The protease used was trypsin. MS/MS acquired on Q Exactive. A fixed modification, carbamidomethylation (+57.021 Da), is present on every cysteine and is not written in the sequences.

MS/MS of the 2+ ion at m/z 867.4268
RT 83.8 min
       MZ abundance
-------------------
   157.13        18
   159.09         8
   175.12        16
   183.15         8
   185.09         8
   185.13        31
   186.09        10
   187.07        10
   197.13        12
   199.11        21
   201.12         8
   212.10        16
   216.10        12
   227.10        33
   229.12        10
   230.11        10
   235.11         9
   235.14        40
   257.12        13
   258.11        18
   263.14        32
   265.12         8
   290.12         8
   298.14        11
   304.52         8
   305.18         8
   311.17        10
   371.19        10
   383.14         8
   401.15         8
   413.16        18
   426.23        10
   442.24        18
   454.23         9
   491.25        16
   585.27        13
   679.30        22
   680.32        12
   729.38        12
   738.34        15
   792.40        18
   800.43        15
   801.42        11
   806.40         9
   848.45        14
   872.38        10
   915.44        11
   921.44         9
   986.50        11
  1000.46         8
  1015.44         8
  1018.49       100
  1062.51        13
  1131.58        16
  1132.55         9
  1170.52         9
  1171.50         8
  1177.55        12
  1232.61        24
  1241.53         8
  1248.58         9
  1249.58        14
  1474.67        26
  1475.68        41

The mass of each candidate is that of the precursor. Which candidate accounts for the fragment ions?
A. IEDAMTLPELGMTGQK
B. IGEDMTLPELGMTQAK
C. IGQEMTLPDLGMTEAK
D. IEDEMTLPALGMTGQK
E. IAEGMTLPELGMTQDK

(E)
The b and y ions that match come to 1 for A, 0 for B, 0 for C, 1 for D and 9 for E.

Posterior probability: 99%
Fragment matches: a2 at 157.13; b2 at 185.13; int. AEG at 258.11; int. GMT at 290.12; b4 at 371.19; y4 at 491.25; b6-H2O at 585.27; y6 at 679.30; y7 at 792.40; y8 at 921.44; y9-H2O at 1000.46; y9 at 1018.49; y10 at 1131.58; y11 at 1232.61